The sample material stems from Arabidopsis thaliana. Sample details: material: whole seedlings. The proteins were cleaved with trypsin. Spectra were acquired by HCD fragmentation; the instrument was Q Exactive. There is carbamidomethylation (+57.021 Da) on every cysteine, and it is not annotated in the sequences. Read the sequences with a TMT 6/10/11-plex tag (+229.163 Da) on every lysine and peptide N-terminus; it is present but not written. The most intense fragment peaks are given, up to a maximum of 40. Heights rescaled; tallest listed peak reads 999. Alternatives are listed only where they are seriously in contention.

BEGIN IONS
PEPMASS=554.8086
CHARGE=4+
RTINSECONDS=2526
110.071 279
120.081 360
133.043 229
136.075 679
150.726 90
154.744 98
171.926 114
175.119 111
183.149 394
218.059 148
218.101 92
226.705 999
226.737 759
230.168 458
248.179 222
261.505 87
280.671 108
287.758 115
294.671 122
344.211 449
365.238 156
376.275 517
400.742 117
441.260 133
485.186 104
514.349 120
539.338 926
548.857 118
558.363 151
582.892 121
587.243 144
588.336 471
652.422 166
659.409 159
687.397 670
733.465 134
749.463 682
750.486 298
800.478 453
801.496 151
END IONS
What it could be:
#1 NPFVICGSTYVPIYK 99%
Modifications: only the fixed ones | Mass error: -2.9 ppm | Bonds covered: 9 of 14 | Measured neutral mass: 2215.205 Da | Stretches of unproven order: C6-V11
Peaks accounted for:
y1	376.275
y2	539.338
y3	652.422
y4	749.463
b1	344.211
b2	441.260
b3	588.336
b4	687.397
b5	800.478
a4	659.409
CG internal	218.059
Imm-F	120.081
Imm-C(cam)	133.043
Imm-Y	136.075
tag ion	230.168